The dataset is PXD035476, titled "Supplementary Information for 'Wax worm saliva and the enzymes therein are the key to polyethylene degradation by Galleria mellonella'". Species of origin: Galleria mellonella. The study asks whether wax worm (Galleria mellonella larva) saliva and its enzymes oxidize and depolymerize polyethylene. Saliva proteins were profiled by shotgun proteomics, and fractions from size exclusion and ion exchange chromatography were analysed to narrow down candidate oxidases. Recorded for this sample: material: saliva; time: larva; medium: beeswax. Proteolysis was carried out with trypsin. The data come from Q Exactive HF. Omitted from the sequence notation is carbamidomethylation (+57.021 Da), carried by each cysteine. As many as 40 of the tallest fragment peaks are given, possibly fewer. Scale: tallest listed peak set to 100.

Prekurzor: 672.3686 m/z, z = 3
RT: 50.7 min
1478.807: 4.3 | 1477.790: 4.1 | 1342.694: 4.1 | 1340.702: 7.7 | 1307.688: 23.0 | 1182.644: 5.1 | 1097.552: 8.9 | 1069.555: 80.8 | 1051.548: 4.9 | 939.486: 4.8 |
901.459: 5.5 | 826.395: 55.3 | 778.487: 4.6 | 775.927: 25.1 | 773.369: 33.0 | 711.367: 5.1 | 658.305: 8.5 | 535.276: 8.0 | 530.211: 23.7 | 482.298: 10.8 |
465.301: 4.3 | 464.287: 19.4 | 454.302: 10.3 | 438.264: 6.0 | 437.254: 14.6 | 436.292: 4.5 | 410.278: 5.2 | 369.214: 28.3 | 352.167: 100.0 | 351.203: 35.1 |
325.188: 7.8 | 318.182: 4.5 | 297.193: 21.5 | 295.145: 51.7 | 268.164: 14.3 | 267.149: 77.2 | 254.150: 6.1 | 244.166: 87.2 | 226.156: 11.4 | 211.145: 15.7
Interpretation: FFGLPLGTIPAKPSTEDPK 99%
Formula: C95H147N21O27; Error: +3.2 ppm; Intensity explained: 74%; Cleavages seen: 9 of 18; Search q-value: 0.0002; From protein: Transferrin (LOC113509694, Q6UQ29); Residues: 246-264; Taxon: Galleria mellonella; Measured neutral mass: 2014.084 Da; Order not fixed by the main ion series: P5-L6, G7-T8, P10-A11, P13-D17, P18-K19
What each peak is:
internal LP 211.145
y2-18 226.156
y2 244.166
a2 267.149
internal GLP 268.164
b2 295.145
internal PAK 297.193
internal FGL 318.182
b3 352.167
internal PLGT 369.214
internal IPAK 410.278
internal PLGTI 482.298
internal PSTED 530.211
y10^2 535.276
y6-18 658.305
y7 773.369
y15^2 775.927
y8 901.459
y10-18 1051.548
y10 1069.555
y11 1182.644
y13 1340.702